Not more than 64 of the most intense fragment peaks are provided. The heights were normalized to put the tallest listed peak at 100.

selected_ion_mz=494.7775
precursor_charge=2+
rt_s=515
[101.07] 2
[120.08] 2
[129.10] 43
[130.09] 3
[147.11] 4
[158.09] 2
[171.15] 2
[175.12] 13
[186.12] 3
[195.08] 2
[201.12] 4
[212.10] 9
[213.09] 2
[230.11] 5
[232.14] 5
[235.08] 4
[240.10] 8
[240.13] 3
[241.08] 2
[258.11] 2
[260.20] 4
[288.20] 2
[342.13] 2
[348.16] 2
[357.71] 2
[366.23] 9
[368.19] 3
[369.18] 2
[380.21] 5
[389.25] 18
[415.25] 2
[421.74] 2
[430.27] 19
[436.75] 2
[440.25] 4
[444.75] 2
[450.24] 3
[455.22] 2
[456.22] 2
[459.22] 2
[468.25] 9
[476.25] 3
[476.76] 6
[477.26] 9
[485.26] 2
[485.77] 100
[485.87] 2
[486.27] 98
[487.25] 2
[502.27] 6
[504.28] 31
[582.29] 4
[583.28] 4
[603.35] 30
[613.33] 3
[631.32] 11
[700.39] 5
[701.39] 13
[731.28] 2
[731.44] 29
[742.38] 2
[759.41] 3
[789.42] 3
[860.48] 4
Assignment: QEKVDTLR
Reliability: 0.99
Modifications: none | Chemical formula: C41H73N13O15 | From protein: Negative regulator of flagellin synthesis (flgM, Q72EP6) | Order taken from the database: none
Interpreted peaks:
a(1): 101.07
y(1)-NH3: 158.09
y(1): 175.12
a(2): 230.11
b(2)-H2O: 240.10
b(2)-NH3: 241.08
b(2): 258.11
y(2): 288.20
y(6)-NH3(2+): 357.71
y(6)(2+): 366.23
b(3)-H2O: 368.19
b(3)-NH3: 369.18
y(3): 389.25
y(7)-H2O(2+): 421.74
b(4)-NH3: 468.25
parent-H2O(2+): 485.77
parent-NH3(2+): 486.27
y(4)-NH3: 487.25
y(4): 504.28
b(5)-H2O: 582.29
y(5): 603.35
y(6): 731.44
y(7): 860.48

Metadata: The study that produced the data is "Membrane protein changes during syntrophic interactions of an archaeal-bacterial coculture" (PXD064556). Species listed for the study: Nitratidesulfovibrio vulgaris str. Hildenborough and Methanococcus maripaludis S2. Experimental condition: material: whole cells; medium: CCMA medium, anaerobic, 37 °C; time: stationary phase. The digesting enzyme was trypsin. Mass spectrometer Orbitrap Exploris 480, fragmentation HCD.